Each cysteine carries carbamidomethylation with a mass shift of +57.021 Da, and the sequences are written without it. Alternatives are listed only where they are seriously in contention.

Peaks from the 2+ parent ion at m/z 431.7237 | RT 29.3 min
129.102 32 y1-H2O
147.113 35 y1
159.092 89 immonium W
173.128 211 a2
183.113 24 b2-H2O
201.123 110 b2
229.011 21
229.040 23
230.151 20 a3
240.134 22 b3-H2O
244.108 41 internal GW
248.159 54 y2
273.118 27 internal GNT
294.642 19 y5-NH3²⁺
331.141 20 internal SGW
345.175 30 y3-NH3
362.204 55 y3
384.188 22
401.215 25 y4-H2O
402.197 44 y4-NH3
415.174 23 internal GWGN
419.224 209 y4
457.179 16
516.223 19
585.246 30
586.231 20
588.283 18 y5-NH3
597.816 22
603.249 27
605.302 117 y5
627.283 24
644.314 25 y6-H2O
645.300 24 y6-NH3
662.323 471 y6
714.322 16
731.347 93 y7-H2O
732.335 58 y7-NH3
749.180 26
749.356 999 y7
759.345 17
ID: ISGWGNTK (confident)
Modifications: none
Molecular formula: C38H59N11O12
Cleavages seen: 7 of 7
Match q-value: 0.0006
Termini: one end was not made by the enzyme

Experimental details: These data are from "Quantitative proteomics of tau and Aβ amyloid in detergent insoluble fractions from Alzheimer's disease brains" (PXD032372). This one is from Homo sapiens. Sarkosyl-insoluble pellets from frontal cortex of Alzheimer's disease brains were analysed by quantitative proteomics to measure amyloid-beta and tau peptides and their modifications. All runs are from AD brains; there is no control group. Sample details: material: frontal cortex; clinical group: Alzheimer's disease. Enzymatic digestion was performed using trypsin. Spectra were acquired by HCD fragmentation; the instrument was Orbitrap Eclipse.